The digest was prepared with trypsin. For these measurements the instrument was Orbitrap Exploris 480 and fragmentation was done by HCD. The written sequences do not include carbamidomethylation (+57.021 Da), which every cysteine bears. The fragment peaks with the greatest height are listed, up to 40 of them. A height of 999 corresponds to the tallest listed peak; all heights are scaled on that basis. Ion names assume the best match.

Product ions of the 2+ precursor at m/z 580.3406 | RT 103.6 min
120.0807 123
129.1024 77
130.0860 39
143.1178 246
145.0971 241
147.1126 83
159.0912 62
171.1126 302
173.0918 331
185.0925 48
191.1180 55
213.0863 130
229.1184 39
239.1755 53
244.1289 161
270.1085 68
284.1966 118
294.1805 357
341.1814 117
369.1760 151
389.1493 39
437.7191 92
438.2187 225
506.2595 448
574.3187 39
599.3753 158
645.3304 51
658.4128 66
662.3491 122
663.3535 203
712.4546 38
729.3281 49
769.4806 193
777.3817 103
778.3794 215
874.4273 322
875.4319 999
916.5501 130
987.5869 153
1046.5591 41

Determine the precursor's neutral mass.
1158.667 Da, calculated as (m/z − 1.00728) × 2.

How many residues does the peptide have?
Residues: 11.

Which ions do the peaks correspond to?
120.0807: Imm-F, 129.1024: y1-H2O+, 130.0860: y1-NH3+, 145.0971: a2+, 147.1126: y1+, 173.0918: b2+, 244.1289: b3+, 599.3753: y5+, 712.4546: y6+, 769.4806: y7+, 916.5501: y8+, 987.5869: y9+

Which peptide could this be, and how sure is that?
TAAFGLPLIEK - 0.99
Likely co-fragmented peptide: GLIPDGVPDFK, charge 2, m/z 579.31; its peaks: 171.1126: b2+, 284.1966: b3+, 294.1805: y2+, 506.2595: y4+, 662.3491: y6+, 777.3817: y7+, 874.4273: y8+